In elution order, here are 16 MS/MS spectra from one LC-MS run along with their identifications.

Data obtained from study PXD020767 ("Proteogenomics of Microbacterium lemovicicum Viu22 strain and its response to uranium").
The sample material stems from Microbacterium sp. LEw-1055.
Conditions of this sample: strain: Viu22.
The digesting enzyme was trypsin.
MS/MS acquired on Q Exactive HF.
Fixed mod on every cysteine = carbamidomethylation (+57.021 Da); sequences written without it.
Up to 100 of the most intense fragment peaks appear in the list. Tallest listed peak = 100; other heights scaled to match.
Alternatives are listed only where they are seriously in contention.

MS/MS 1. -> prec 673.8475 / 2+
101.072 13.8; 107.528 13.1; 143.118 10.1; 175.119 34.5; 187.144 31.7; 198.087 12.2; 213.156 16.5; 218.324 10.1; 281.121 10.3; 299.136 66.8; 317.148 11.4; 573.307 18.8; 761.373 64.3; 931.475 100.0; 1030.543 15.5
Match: GSATVGIGMGQVNR
How sure: 90%
Neutral mass: 1345.680 Da
Labelled peaks: 175.119 = y1+, 573.307 = y5+, 761.373 = y7+, 931.475 = y9+, 1030.543 = y10+, 317.148 = b4+, 198.087 = b3-H2O+, 299.136 = b4-H2O+, 101.072 = imm Q

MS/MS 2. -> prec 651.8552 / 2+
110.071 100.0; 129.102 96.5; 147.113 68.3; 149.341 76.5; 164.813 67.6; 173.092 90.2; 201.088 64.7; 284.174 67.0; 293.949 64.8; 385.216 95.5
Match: EAGTSIVFITHK
How sure: 90%
Neutral mass: 1301.696 Da
Labelled peaks: 147.113 = y1+, 284.174 = y2+, 385.216 = y3+, 201.088 = b2+, 129.102 = y1-H2O+, 173.092 = a2+, 110.071 = imm H

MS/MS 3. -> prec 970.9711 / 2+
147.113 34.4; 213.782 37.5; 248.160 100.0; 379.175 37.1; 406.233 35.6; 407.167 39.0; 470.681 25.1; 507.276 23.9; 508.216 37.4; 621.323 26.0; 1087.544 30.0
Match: QTGHTTLDYGFVNTSATK
How sure: 85%
Other contenders: QTGHTTLDYGFVNTASTK, 5%
Neutral mass: 1939.928 Da
Labelled peaks, taking the likeliest candidate: 147.113 = y1+, 248.160 = y2+, 406.233 = y4+, 507.276 = y5+, 621.323 = y6+, 1087.544 = y10+, 407.167 = b4-NH3+, 508.216 = b5-NH3+

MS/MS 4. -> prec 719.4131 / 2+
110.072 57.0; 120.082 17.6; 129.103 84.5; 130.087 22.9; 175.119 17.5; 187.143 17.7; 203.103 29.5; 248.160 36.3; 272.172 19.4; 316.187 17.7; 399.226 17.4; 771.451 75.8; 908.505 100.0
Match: TTLTLHAIANVQR
How sure: 90%
Neutral mass: 1436.812 Da
Labelled peaks: 175.119 = y1+, 771.451 = y7+, 908.505 = y8+, 203.103 = b2+, 316.187 = b3+, 399.226 = b4-H2O+, 110.072 = imm H

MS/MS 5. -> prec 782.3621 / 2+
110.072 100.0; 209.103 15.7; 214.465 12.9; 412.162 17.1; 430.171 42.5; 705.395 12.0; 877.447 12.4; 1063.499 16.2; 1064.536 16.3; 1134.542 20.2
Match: EYHAADGDLQAAFR
How sure: 90%
Neutral mass: 1562.710 Da
Labelled peaks: 705.395 = y6+, 877.447 = y8+, 1063.499 = y10+, 1134.542 = y11+, 430.171 = b3+, 412.162 = b3-H2O+, 209.103 = int HA, 110.072 = imm H

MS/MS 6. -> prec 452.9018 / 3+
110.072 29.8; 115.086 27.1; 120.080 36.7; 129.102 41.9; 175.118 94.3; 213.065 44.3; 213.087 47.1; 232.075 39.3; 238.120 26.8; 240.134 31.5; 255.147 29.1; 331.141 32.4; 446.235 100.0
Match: ACVILPDAASSPR
How sure: 90%
Neutral mass: 1355.684 Da
Labelled peaks: 175.118 = y1+, 446.235 = y4+, 232.075 = b2+, 331.141 = b3+, 255.147 = y2-NH3+, 213.087 = int PD

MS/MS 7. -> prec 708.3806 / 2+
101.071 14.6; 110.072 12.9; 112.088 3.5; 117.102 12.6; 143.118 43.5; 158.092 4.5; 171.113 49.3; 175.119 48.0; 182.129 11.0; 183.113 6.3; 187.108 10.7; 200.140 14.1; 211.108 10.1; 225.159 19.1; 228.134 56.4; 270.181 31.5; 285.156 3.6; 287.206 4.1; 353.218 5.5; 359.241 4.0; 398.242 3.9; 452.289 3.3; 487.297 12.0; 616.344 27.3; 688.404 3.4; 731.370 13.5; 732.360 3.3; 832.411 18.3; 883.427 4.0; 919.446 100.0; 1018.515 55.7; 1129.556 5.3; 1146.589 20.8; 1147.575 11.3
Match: VSPVTVTDEQALR picked at isotope +1
How sure: 90%
Neutral mass: 1414.747 Da (M+1 peak)
Labelled peaks: 175.119 = y1+, 359.241 = y3+, 487.297 = y4+, 616.344 = y5+, 731.370 = y6+, 832.411 = y7+, 187.108 = b2+, 158.092 = y1-NH3+, 101.071 = imm Q, 112.088 = imm R-NH3

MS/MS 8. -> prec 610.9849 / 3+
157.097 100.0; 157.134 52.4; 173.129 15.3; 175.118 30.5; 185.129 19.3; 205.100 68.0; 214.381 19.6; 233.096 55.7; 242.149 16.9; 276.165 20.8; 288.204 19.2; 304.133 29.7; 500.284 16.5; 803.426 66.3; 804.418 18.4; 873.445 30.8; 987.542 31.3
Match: ALGMTNGTIVSGQTPEVR
How sure: 90%
Neutral mass: 1829.933 Da
Labelled peaks: 175.118 = y1+, 500.284 = y4+, 873.445 = y8+, 185.129 = b2+, 242.149 = b3+, 157.134 = a2+

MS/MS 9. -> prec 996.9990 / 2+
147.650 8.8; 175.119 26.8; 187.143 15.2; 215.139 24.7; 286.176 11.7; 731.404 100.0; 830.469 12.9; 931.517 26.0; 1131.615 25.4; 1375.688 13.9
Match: TLAANM[Oxidation]DESLTVPTATSVR
How sure: 90%
Neutral mass: 1991.983 Da
Labelled peaks: 175.119 = y1+, 731.404 = y7+, 830.469 = y8+, 931.517 = y9+, 1131.615 = y11+, 1375.688 = y13+, 215.139 = b2+, 286.176 = b3+, 187.143 = a2+

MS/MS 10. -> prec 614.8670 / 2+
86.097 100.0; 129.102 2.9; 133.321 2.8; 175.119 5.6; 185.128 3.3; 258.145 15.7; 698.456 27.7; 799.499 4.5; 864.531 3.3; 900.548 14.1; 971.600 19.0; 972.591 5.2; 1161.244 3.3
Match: SGIATTPLLSIR
How sure: 90%
Neutral mass: 1227.719 Da
Labelled peaks: 175.119 = y1+, 698.456 = y6+, 799.499 = y7+, 900.548 = y8+, 971.600 = y9+, 258.145 = b3+, 185.128 = int IA, 86.097 = imm L/I

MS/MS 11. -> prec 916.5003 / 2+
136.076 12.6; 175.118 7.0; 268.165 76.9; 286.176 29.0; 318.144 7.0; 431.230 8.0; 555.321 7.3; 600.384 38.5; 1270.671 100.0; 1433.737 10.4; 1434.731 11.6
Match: ATIIYPSTQAADGIALAR
How sure: 90%
Neutral mass: 1830.986 Da
Labelled peaks: 175.118 = y1+, 600.384 = y6+, 1270.671 = y13+, 1433.737 = y14+, 286.176 = b3+, 268.165 = b3-H2O+, 136.076 = imm Y, 1434.731 = y14+ iso1

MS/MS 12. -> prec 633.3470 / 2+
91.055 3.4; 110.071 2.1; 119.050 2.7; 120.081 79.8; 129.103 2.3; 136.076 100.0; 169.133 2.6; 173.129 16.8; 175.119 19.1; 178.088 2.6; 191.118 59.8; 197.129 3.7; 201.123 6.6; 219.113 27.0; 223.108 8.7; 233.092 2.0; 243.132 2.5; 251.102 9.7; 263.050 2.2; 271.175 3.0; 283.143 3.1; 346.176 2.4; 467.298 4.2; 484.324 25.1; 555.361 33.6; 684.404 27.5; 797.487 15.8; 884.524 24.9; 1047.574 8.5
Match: AFYSLEAPVLR
How sure: 95%
Neutral mass: 1264.679 Da
Labelled peaks: 175.119 = y1+, 484.324 = y4+, 555.361 = y5+, 684.404 = y6+, 797.487 = y7+, 884.524 = y8+, 1047.574 = y9+, 219.113 = b2+, 271.175 = y2-NH3+, 467.298 = y4-NH3+, 191.118 = a2+, 169.133 = int PV-CO, 173.129 = int SL-CO, 197.129 = int PV, 201.123 = int SL, 223.108 = int YS-CO, 233.092 = int YS-H2O, 243.132 = int LE, 251.102 = int YS, 120.081 = imm F, 136.076 = imm Y

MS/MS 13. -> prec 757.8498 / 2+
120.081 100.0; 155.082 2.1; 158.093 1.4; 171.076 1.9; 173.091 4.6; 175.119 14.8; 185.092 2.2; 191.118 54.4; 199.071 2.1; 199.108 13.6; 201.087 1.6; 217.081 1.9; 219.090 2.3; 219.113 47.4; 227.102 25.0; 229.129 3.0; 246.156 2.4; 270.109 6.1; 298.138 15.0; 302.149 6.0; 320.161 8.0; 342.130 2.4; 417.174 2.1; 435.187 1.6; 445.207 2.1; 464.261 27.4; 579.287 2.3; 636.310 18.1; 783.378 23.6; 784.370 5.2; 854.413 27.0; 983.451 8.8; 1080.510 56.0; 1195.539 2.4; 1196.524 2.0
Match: FATDPEAFGDAFAR
How sure: 99%
Neutral mass: 1513.685 Da
Labelled peaks: 175.119 = y1+, 246.156 = y2+, 464.261 = y4+, 579.287 = y5+, 636.310 = y6+, 783.378 = y7+, 854.413 = y8+, 983.451 = y9+, 1080.510 = y10+, 1195.539 = y11+, 219.113 = b2+, 320.161 = b3+, 435.187 = b4+, 158.093 = y1-NH3+, 229.129 = y2-NH3+, 302.149 = b3-H2O+, 417.174 = b4-H2O+, 191.118 = a2+, 155.082 = int AT-H2O, 173.091 = int AT, 199.071 = int TD-H2O, 199.108 = int PE-CO, 201.087 = int EA, 217.081 = int TD, 227.102 = int PE, 298.138 = int PEA, 342.130 = int DPE, 445.207 = int PEAF, 120.081 = imm F

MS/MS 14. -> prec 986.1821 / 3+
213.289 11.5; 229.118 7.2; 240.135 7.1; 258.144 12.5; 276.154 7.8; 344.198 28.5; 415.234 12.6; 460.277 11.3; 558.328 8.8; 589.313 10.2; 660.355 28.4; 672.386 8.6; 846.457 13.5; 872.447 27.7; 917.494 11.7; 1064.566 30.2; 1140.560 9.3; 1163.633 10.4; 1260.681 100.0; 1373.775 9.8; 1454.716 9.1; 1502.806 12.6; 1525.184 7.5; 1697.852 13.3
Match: KAGTTVSHTAADGSAVELPVFASVAEAIEK
How sure: 90%
Neutral mass: 2955.524 Da
Labelled peaks: 276.154 = y2+, 460.277 = y4+, 589.313 = y5+, 660.355 = y6+, 846.457 = y8+, 917.494 = y9+, 1064.566 = y10+, 1163.633 = y11+, 1260.681 = y12+, 1373.775 = y13+, 1502.806 = y14+, 558.328 = b6+, 1140.560 = b12+, 1454.716 = b16+, 258.144 = y2-H2O+, 240.135 = b3-NH3+, 229.118 = int VE, 344.198 = int PVF, 415.234 = int PVFA

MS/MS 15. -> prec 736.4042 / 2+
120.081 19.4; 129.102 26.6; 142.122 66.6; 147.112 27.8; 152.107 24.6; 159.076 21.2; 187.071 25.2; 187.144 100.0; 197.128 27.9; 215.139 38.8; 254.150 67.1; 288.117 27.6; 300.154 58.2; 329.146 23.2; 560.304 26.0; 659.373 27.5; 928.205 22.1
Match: LTGELDAIVDNIAK
How sure: 90%
Neutral mass: 1470.794 Da
Labelled peaks: 147.112 = y1+, 560.304 = y5+, 659.373 = y6+, 215.139 = b2+, 129.102 = y1-H2O+, 197.128 = b2-H2O+, 254.150 = b3-H2O+, 187.144 = a2+, 159.076 = int TG, 187.071 = int GE, 288.117 = int TGE, 300.154 = int GEL, 329.146 = int VDN

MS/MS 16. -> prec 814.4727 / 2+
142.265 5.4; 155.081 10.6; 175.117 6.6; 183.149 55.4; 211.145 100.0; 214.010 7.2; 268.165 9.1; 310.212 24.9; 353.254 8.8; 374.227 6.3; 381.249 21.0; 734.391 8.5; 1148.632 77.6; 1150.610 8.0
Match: VAPLVPGFLPWYLR
How sure: 90%
Neutral mass: 1626.931 Da
Labelled peaks: 175.117 = y1+, 734.391 = y5+, 1148.632 = y9+, 268.165 = b3+, 381.249 = b4+, 353.254 = a4+, 310.212 = int PLV